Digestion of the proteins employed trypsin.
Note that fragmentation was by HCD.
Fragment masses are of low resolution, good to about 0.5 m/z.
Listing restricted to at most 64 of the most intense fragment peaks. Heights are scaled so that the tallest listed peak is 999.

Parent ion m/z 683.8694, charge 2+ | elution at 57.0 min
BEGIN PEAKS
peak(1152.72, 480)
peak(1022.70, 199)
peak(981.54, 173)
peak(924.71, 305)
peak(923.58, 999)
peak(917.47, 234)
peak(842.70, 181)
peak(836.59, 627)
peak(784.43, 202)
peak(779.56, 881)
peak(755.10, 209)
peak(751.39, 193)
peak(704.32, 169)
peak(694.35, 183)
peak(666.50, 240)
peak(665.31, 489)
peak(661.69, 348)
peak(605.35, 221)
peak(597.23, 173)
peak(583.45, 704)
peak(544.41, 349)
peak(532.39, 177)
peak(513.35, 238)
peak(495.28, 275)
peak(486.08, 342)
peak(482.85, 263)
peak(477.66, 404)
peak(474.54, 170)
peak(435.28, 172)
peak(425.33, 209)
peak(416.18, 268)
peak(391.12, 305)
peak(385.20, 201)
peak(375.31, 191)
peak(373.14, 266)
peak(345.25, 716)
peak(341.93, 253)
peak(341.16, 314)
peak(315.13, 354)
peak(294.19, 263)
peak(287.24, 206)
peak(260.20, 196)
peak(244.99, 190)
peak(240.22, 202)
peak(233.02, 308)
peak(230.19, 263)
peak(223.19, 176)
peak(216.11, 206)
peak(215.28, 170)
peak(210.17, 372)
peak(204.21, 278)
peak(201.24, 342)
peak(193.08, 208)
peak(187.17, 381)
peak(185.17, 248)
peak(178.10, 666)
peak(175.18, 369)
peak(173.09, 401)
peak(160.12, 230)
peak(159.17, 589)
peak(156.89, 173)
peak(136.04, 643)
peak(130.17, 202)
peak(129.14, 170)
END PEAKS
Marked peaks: {"175.18": "y1", "583.45": "y5", "779.56": "y7", "836.59": "y8", "923.58": "y9", "1022.70": "y10", "159.17": "b2", "230.19": "b3", "345.25": "b4", "784.43": "b9", "513.35": "b6-18", "924.71": "y9+i"}
Best match: TGADVSGPVPLPTR, 99%
PTMs: none; Molecular formula: C59H99N17O20; Theoretical neutral mass: 1365.7252 Da; Precursor error: -0.7 ppm; Intensity explained: 30%; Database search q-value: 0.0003; Organism: Deinococcus radiodurans; Precursor neutral mass: 1365.724 Da; Residues whose order the peaks leave open: T1-G2, P8-V9, P10-T13